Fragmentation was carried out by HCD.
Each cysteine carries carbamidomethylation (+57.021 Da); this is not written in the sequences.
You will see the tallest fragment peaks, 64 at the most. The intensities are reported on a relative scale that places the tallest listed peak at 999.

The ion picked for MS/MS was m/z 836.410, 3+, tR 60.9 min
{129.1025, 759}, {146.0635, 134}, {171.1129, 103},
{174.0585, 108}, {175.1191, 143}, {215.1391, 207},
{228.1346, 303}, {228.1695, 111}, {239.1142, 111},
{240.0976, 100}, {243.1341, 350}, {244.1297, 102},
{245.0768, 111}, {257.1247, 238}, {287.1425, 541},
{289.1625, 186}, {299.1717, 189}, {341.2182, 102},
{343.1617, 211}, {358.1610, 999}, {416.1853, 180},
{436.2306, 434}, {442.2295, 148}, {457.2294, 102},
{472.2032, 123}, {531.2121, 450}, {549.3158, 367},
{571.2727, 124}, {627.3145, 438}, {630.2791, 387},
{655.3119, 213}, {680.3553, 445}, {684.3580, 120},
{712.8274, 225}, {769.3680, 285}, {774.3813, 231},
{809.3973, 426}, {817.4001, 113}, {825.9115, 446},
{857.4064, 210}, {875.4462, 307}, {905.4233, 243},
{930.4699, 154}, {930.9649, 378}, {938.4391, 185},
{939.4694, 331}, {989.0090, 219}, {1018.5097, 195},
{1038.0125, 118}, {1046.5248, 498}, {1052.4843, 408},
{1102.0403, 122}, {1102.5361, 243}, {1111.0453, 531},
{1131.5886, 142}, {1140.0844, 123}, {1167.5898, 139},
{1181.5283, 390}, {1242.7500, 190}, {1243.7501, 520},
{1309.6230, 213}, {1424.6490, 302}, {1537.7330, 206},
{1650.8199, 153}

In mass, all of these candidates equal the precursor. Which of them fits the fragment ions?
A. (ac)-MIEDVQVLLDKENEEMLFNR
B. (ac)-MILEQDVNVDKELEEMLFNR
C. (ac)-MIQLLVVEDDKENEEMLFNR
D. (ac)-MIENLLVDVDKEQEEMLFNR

(ac)-MIEDVQVLLDKENEEMLFNR (A). Totals of matched b and y ions: 29 for A, 11 for B, 17 for C and 15 for D.

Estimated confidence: almost certain, 99%
Assigned peaks: 175.1191 (y1), 289.1625 (y2), 436.2306 (y3), 549.3158 (y4), 680.3553 (y5), 809.3973 (y6), 938.4391 (y7), 1052.4843 (y8), 1181.5283 (y9), 1309.6230 (y10), 655.3119 (y10 2+), 1424.6490 (y11), 712.8274 (y11 2+), 1537.7330 (y12), 769.3680 (y12 2+), 1650.8199 (y13), 825.9115 (y13 2+), 875.4462 (y14 2+), 939.4694 (y15 2+), 989.0090 (y16 2+), 1046.5248 (y17 2+), 1111.0453 (y18 2+), 1167.5898 (y19 2+), 174.0585 (b1), 287.1425 (b2), 416.1853 (b3), 531.2121 (b4), 630.2791 (b5), 857.4064 (b7), 817.4001 (y13-NH3 2+), 930.4699 (y15-H2O 2+), 930.9649 (y15-NH3 2+), 1038.0125 (y17-NH3 2+), 1102.0403 (y18-H2O 2+), 1102.5361 (y18-NH3 2+), 146.0635 (a1), 215.1391 (int(IE-CO)), 228.1346 (int(VQ)), 243.1341 (int(IE)), 244.1297 (int(DK)), 245.0768 (int(ED)), 341.2182 (int(QVL)), 343.1617 (int(DVQ)), 358.1610 (int(IED)), 442.2295 (int(DVQV)), 457.2294 (int(IEDV)), 472.2032 (int(EDVQ))